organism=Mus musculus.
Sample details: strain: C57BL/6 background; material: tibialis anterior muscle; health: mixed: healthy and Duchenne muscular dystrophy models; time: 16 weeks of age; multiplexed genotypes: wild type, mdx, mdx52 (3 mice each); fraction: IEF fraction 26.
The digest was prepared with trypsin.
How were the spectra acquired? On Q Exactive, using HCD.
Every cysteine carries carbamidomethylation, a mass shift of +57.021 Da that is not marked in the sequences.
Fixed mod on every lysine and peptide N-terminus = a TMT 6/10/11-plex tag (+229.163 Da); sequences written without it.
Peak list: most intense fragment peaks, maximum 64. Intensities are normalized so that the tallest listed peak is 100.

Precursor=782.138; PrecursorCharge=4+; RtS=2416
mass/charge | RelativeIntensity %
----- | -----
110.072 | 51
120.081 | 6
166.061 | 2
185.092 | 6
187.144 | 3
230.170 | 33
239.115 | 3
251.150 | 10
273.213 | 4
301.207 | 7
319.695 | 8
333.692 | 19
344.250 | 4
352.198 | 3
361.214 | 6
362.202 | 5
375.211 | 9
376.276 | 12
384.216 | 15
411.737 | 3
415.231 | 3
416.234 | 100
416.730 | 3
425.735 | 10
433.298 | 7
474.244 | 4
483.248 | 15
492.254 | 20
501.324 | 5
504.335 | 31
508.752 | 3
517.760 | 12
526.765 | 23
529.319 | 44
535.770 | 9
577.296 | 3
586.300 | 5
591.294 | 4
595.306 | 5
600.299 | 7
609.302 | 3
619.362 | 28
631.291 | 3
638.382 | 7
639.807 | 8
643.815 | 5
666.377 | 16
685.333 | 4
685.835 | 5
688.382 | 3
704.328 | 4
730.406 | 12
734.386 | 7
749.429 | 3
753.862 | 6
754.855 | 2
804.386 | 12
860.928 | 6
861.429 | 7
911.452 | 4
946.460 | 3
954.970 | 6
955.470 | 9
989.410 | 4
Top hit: ADIHTTDSFSTLTVENCNRN(deam)DAGK
Estimated probability: 95%
Modifications: deamidation on N20
Molecular formula: C124[13C]8H211N35[15N]2O48S
Theoretical neutral mass: 3124.5137 Da
Source protein: Titin (Ttn, A2ASS6)
Protein positions: 30191-30214
Protein's organism: Mus musculus
Measured neutral mass: 3124.523 Da
Residues the ladder does not order: T6-D7, N16-R19
Fragment ions: immonium H = 110.072 | immonium F = 120.081 | cleaved tag = 230.170 | int(HT) = 239.115 | int(IH) = 251.150 | a1 = 273.213 | b1 = 301.207 | b4++ = 333.692 | int(IHT) = 352.198 | b5-H2O++ = 375.211 | y1 = 376.276 | b5++ = 384.216 | b2 = 416.234 | b6-H2O++ = 425.735 | y2 = 433.298 | b7-H2O++ = 483.248 | b7++ = 492.254 | a3 = 501.324 | y3 = 504.335 | b8-H2O++ = 526.765 | b3 = 529.319 | b8++ = 535.770 | b9-H2O++ = 600.299 | b9++ = 609.302 | y4 = 619.362 | y9-NH3++ = 631.291 | a4 = 638.382 | y9++ = 639.807 | b10-H2O++ = 643.815 | b4 = 666.377 | y10++ = 704.328 | y5 = 734.386 | y11++ = 753.862 | y12++ = 804.386 | y13++ = 860.928 | y13++ M+1 = 861.429 | y14++ = 911.452 | y15-NH3++ = 946.460 | y15++ = 954.970 | y15++ M+1 = 955.470